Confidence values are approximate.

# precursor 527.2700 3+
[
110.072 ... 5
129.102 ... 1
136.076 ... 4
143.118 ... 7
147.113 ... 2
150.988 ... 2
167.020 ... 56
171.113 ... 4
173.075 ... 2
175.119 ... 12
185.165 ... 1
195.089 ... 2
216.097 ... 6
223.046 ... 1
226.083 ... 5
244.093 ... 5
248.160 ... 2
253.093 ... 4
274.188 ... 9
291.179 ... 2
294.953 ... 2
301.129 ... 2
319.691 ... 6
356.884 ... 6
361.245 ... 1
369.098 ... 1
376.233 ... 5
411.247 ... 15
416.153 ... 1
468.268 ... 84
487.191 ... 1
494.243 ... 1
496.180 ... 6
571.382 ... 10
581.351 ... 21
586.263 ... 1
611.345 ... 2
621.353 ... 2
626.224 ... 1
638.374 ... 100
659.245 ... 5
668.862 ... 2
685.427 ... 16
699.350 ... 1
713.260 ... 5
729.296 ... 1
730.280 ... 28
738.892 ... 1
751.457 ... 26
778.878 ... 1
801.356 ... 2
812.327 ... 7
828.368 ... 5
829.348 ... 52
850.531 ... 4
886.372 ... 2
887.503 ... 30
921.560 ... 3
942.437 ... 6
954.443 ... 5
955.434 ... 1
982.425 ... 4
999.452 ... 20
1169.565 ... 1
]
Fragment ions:
m/z 175.12: y1
m/z 274.19: y2
m/z 411.25: y3
m/z 468.27: y4
m/z 581.35: y5
m/z 291.18: y5++
m/z 638.37: y6
m/z 319.69: y6++
m/z 751.46: y7
m/z 376.23: y7++
m/z 850.53: y8
m/z 921.56: y9
m/z 611.35: y11++
m/z 668.86: y12++
m/z 244.09: b2
m/z 496.18: b4
m/z 659.25: b5
m/z 730.28: b6
m/z 829.35: b7
m/z 942.44: b8
m/z 999.45: b9
m/z 1169.57: b11
m/z 621.35: y6-NH3
m/z 226.08: b2-H2O
m/z 713.26: b6-NH3
m/z 812.33: b7-NH3
m/z 982.43: b9-NH3
m/z 216.10: a2
m/z 801.36: a7
m/z 143.12: internal AV-CO
m/z 171.11: internal AV
m/z 195.09: internal GH
m/z 253.09: internal DH
m/z 301.13: internal HY
m/z 487.19: internal DHYA
m/z 110.07: immonium H
m/z 136.08: immonium Y
Leading candidate: N(deam)QDHYAVLGLGHVR (low, 60%); or NQ(deam)DHYAVLGLGHVR (very low, 35%)
These differ only in where the modification sits.
Organism: Homo sapiens

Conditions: The biological source of the sample is Homo sapiens. The protein sample was treated with trypsin for digestion. These are HCD spectra.